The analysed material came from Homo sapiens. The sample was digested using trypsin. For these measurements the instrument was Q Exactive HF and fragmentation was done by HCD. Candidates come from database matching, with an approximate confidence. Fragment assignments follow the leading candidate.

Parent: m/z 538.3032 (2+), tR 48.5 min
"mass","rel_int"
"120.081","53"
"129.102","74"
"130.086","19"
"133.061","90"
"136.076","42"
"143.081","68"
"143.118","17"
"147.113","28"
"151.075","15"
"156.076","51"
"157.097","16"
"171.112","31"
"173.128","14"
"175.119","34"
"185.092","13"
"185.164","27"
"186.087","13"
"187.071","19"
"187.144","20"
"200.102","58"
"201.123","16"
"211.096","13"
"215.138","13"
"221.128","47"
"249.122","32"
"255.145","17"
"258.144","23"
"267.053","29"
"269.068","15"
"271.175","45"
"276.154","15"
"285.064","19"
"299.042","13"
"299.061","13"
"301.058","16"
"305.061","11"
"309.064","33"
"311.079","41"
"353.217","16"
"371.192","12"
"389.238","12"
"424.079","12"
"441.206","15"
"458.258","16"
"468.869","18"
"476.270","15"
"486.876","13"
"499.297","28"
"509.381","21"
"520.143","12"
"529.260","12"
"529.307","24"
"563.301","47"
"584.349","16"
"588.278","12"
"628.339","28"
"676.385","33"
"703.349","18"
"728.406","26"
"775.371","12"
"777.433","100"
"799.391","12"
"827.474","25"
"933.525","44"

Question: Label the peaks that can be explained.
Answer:
y1 +K: 147.113
y2 +E: 276.154
y3 +I: 389.238
y4 +S: 476.270
y5 +S: 563.301
y6 +I: 676.385
y7 +T: 777.433
y9 +GV: 933.525
b2 +AA: 143.081
b3 +G: 200.102
y1-H2O: 129.102
y1-NH3: 130.086
y2-H2O: 258.144
y4-H2O: 458.258

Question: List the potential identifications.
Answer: {"AAGVTISSIEK": "99%"}